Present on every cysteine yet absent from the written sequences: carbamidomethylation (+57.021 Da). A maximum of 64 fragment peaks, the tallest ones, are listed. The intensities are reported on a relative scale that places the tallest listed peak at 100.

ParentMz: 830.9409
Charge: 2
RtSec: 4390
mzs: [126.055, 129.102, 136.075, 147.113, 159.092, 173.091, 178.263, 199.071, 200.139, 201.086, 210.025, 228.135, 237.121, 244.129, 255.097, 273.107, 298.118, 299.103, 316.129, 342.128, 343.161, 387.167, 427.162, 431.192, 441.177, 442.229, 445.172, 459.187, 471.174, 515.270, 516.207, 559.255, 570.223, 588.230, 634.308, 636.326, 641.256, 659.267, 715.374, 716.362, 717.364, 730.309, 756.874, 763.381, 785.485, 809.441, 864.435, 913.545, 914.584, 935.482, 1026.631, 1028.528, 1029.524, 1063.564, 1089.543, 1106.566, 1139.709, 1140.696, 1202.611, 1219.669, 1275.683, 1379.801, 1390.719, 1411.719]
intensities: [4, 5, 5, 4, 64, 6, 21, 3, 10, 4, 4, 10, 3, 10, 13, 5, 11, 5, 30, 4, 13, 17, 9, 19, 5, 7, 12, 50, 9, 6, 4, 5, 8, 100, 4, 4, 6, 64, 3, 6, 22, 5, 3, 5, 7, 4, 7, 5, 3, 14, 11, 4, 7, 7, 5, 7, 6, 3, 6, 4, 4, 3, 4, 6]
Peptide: NIDVLK[Carbamyl]ATAEEISSK
Confidence: moderate
Alternative assignments: n/a
Observed mass: 1659.867 Da
Marked peaks: [(147.113, "y1"), (763.381, "y7"), (864.435, "y8"), (1106.566, "y10"), (228.135, "b2"), (343.161, "b3"), (442.229, "b4"), (129.102, "y1-H2O"), (1089.543, "y10-NH3"), (1202.611, "y11-NH3"), (200.139, "a2")]

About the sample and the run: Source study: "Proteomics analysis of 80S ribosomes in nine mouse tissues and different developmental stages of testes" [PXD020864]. The material is from Mus musculus. Sample details: material: kidney; time: adult; extract: 80S ribosome (monosome) proteins. Cleavage enzyme: trypsin. Acquired on Orbitrap Fusion Lumos with HCD.